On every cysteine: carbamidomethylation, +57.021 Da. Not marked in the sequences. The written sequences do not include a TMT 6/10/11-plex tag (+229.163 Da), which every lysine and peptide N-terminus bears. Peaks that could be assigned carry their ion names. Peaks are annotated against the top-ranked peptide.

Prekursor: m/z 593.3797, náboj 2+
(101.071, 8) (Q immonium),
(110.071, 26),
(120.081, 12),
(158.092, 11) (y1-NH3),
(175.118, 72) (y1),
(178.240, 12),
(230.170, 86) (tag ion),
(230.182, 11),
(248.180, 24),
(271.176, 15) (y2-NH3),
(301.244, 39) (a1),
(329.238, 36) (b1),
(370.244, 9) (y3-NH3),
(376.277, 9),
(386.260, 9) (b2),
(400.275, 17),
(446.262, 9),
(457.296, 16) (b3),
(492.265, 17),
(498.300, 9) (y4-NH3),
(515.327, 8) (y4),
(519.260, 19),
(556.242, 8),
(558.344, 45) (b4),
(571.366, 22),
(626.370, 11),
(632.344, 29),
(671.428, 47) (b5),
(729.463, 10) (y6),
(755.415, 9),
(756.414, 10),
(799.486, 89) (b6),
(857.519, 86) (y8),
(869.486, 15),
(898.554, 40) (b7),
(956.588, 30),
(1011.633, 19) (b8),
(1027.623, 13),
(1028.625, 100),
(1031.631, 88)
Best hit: VGATLQVLR
Posterior probability: 99%
Formula: C50[13C]4H97N14[15N]O14
Share of listed intensity explained: 57%
Bonds covered: 8 of 8
Stretches of unproven order: none

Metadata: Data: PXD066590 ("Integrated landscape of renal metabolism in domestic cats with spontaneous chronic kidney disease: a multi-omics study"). organism=Felis catus. Proteins were subjected to digestion with trypsin. Spectrometer: Orbitrap Fusion Lumos.